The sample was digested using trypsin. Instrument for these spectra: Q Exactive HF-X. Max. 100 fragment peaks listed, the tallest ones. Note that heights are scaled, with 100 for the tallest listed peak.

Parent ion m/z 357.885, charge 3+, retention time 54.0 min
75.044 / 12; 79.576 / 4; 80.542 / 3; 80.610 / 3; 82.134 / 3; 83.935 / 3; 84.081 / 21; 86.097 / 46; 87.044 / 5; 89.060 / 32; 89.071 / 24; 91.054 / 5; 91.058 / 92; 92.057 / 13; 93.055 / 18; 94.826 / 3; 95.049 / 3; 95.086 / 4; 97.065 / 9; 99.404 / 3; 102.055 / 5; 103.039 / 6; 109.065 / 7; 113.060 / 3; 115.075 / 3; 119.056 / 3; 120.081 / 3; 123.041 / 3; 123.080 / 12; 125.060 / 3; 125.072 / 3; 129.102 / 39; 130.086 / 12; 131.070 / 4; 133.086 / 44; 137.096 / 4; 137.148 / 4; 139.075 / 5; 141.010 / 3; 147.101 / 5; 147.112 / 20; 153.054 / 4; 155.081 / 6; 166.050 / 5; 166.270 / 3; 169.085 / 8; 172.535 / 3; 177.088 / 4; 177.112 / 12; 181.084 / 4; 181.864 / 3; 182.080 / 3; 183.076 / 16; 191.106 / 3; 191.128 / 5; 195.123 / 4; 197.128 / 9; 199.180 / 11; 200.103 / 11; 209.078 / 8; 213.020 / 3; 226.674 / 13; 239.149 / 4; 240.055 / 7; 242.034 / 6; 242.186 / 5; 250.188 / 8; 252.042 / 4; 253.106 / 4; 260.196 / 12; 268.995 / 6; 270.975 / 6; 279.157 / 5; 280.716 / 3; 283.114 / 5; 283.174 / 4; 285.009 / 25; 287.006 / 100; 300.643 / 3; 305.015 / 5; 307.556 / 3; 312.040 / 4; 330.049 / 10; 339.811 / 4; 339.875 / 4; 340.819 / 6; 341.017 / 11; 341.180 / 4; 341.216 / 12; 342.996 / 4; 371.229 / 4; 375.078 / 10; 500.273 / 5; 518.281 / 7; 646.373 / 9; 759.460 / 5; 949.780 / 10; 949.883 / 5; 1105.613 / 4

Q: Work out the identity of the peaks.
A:
- 84.081: imm. K-NH3
- 86.097: imm. L/I
- 102.055: imm. E
- 129.102: y1-H2O
- 130.086: y1-NH3
- 147.112: y1
- 183.076: b2-NH3
- 195.123: y3++
- 200.103: b2
- 242.186: y2-H2O
- 260.196: y2
- 371.229: y3-H2O
- 500.273: y4-H2O
- 518.281: y4
- 646.373: y5
- 759.460: y6

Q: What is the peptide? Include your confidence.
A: AQLLKEELK
Estimated probability: 99%
Other candidates: nothing close

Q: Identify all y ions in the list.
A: y1, y2, y3, y4, y5 and y6.

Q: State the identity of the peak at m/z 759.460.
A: At m/z 759.460 the ion is y6, which denotes the last 6 residues (LKEELK), charge 1+.

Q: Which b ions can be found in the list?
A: b2.

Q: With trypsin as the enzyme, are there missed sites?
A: 1 (after K5).